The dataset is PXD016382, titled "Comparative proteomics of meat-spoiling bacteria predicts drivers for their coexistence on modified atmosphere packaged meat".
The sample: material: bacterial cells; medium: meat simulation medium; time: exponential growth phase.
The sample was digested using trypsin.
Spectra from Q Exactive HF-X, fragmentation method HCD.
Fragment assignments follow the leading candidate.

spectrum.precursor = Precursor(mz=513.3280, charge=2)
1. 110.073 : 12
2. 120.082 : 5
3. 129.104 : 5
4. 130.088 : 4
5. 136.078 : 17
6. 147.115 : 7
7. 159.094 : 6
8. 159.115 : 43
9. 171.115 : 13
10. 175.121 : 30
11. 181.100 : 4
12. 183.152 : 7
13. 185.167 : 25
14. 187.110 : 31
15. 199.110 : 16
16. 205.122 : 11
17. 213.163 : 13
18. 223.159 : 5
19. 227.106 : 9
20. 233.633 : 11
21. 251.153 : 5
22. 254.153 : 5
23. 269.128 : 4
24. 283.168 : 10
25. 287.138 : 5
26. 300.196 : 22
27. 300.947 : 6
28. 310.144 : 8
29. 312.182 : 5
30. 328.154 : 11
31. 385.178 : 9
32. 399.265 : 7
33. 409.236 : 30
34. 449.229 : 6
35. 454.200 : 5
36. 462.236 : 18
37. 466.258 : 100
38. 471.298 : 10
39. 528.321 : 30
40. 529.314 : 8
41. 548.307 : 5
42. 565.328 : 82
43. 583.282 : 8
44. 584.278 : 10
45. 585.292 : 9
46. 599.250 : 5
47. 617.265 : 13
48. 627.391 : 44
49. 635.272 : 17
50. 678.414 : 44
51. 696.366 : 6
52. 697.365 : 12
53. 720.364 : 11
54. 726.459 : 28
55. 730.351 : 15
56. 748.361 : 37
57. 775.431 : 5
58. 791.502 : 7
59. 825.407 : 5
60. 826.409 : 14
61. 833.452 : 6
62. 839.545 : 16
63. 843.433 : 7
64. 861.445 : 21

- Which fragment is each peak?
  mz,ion
147.115,y(1) +K
471.298,y(4) +PNL
528.321,y(5) +G
627.391,y(6) +V
726.459,y(7) +V
839.545,y(8) +I
187.110,b(2) +SV
300.196,b(3) +I
399.265,b(4) +V
129.104,y(1)-18
130.088,y(1)-17
159.115,a(2)
254.153,int(VGP)
269.128,int(GPN)

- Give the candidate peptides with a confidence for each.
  {"SVIVVGPNLK": 0.99}
Probable co-eluting peptide: IPTEGSYILVGPHR, 3+, precursor 513.62. Ions: y(1) 175.121, y(2) 312.182, y(3) 409.236, y(4) 466.258, y(5) 565.328, b(6) 585.292, y(6) 678.414, b(7) 748.361, y(7) 791.502, b(8) 861.445